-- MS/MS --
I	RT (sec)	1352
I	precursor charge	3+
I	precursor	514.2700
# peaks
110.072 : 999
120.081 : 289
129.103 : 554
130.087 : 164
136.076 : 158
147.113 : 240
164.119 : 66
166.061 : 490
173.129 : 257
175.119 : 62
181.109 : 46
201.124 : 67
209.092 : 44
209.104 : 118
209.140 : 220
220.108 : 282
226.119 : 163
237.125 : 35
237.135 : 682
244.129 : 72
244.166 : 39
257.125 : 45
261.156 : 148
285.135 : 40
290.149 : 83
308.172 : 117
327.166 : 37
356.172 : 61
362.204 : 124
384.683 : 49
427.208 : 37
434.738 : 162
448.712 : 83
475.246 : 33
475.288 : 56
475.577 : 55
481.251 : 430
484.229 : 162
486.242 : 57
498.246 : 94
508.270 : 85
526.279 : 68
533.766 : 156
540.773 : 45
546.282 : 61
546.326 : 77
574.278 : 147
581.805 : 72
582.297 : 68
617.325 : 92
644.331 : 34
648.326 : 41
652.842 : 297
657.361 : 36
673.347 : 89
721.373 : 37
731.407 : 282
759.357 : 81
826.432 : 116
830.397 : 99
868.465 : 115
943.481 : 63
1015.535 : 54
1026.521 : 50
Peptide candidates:
1. VHAAFFHGQALTNK (fairly high)
PTMs: none | Chemical formula: C71H105N21O18 | Monoisotopic mass: 1539.7946 Da | Error: -4.2 ppm | Intensity explained: 68% | Cleavages seen: 12 of 13 | Species: Homo sapiens | Observed mass: 1539.788 Da | Stretches of unproven order: G8-Q9
Annotated peaks:
147.11: y1
261.16: y2
362.20: y3
475.29: y4
546.33: y5
731.41: y7
868.47: y8
434.74: y8++
1015.54: y9
508.27: y9++
581.81: y10++
617.33: y11++
652.84: y12++
721.37: y13++
481.25: y13+++
237.14: b2
308.17: b3
526.28: b5
673.35: b6
498.25: b9++
533.77: b10++
129.10: y1-H2O
130.09: y1-NH3
244.13: y2-NH3
657.36: y6-NH3
644.33: y12-NH3++
209.14: a2
181.11: internal HA-CO
209.10: internal HA
257.13: internal GQA
285.14: internal FH
290.15: internal AAF
427.21: internal HAAF
110.07: imm(H)
120.08: imm(F)

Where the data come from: This one is from Homo sapiens. Recorded for this sample: material: blood plasma. Frag. method: HCD.